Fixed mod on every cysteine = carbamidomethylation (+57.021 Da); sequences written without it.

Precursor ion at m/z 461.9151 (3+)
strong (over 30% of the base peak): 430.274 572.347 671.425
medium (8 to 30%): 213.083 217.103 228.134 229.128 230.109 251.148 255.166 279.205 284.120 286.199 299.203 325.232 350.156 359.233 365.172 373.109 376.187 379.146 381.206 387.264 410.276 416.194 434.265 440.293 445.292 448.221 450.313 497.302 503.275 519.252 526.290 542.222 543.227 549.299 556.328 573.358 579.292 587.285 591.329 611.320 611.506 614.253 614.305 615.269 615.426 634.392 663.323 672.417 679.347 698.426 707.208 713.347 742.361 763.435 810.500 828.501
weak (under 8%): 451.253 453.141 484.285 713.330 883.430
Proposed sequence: APDICGVVAAAIAR - 90%
Formula: C59H102N18O18S | Source protein: Docking protein 3 (Dok3, Q9QZK7) | Location: 240-253 | Measured neutral mass: 1382.723 Da
Interpreted peaks: 572.347 (y6), 430.274 (y4), 671.425 (y7), 229.128 (y2-NH3), 359.233 (y3), 614.253 (b6), 284.120 (b3), 416.194 (int CGVV), 883.430 (b9), 713.330 (b7), 484.285 (y5-NH3)

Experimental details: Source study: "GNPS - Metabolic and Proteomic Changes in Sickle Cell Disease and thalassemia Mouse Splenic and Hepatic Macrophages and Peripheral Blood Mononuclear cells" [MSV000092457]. This sample is of Mus musculus origin. The study asks how macrophage metabolism and proteome are reprogrammed in two mouse models of beta-globin disorders: Berkeley sickle cell mice (Berk-ss) and beta-thalassemia mice (Hbbth3/+). Both are compared with background C57BL6/J mice. Spleen macrophages, liver macrophages and peripheral blood mononuclear cells were profiled by metabolomics and proteomics. The sample: material: spleen macrophages; health: beta-thalassemia; genotype: Hbbth3/+ (heterozygous beta1/beta2 globin deletion). Enzymatic digestion was performed using trypsin. For these measurements the instrument was timsTOF Pro 2.